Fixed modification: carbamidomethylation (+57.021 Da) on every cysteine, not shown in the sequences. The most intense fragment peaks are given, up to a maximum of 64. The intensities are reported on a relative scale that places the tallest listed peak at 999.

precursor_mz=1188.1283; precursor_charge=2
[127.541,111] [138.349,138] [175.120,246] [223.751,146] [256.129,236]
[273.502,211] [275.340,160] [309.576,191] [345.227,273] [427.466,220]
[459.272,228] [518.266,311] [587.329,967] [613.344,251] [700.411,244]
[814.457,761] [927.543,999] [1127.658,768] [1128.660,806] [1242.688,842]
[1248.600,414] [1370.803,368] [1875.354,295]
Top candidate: SSVMLLDQMKDSLINLQNGIR (0.99)
Theoretical neutral mass: 2374.2349 Da
Explained intensity: 80%
Species: Homo sapiens
Observed mass: 2374.242 Da
Order not fixed by the main ion series: S1-L5, L6-K10, S12-L13, G19-I20
Peaks accounted for:
y8	927.543
y5	587.329
y11	1242.688
y10 isotope	1128.660
y10	1127.658
y7	814.457
b11	1248.600
b5	518.266
y3	345.227
b6-H2O	613.344
y1	175.120
y6	700.411
b3-H2O	256.129
y4	459.272

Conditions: Sample: Homo sapiens. The proteins underwent trypsin digestion. Fragmentation was carried out by HCD.